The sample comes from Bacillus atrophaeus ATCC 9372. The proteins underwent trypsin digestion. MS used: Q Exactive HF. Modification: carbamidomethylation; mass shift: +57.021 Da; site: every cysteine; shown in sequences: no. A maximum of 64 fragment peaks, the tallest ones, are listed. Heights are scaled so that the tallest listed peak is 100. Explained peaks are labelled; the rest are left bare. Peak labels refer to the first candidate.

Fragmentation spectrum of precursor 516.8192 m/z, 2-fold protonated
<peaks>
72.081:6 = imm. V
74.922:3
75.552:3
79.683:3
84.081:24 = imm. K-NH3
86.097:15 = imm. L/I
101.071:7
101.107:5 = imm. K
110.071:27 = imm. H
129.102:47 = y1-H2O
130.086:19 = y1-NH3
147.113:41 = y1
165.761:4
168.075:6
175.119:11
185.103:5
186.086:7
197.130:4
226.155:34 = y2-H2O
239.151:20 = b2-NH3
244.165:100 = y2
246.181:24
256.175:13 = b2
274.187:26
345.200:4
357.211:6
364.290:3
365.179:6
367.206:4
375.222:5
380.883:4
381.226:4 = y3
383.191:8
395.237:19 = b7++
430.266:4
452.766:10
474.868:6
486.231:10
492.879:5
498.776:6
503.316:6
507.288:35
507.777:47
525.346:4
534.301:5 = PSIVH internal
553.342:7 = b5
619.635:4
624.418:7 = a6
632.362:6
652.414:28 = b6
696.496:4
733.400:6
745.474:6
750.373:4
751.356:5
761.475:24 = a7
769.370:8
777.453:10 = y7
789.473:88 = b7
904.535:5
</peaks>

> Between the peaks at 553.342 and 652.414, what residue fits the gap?
The peaks are 99.072 apart, matching valine (V) with residue mass 99.068.

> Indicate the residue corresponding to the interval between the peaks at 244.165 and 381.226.
The distance between the peaks is 137.061, which fits the residue mass of histidine (H), 137.059.

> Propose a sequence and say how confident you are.
#1 VRPSIVHPK (secure, 99%)

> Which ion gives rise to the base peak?
m/z 244.165 represents y2, namely the last 2 residues (PK), charge 1+.

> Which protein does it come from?
Stage V sporulation protein AF (BATR1942_09970, A0ABM5LYJ0), residues 476 to 484.